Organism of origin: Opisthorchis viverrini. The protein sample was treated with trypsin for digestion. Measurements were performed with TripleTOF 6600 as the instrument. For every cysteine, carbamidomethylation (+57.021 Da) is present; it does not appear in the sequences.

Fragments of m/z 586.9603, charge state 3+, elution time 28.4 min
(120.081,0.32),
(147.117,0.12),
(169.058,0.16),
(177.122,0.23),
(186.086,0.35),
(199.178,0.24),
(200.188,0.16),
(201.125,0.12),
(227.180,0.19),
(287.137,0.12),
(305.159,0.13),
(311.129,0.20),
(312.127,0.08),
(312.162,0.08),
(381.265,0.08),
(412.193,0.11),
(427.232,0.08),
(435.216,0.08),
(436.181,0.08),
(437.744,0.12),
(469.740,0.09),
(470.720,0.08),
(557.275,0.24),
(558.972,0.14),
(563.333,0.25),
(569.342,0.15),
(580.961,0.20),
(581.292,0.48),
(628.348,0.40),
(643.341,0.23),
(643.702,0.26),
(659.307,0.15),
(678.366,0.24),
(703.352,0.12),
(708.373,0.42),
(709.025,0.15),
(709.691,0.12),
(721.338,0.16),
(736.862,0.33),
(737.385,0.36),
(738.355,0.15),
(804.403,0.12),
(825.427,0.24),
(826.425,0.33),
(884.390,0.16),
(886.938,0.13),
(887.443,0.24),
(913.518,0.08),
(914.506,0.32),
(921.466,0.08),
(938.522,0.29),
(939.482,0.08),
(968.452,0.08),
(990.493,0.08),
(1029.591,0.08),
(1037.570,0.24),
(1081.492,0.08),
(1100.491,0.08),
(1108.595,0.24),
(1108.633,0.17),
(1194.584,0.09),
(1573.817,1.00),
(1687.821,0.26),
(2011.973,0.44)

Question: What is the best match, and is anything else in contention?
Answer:
- ANTGCFAVIDFPYKR - 98%

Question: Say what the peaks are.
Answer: 120.081 = F immonium | 169.058 = b2-NH3 | 186.086 = b2 | 287.137 = b3 | 563.333 = y4 | 580.961 = precursor-H2O+++ | 581.292 = precursor-NH3+++ | 628.348 = y10++ | 708.373 = y11++ | 736.862 = y12++ | 825.427 = y6 | 921.466 = y7-NH3 | 938.522 = y7 | 1037.570 = y8 | 1108.633 = y9 | 1687.821 = y14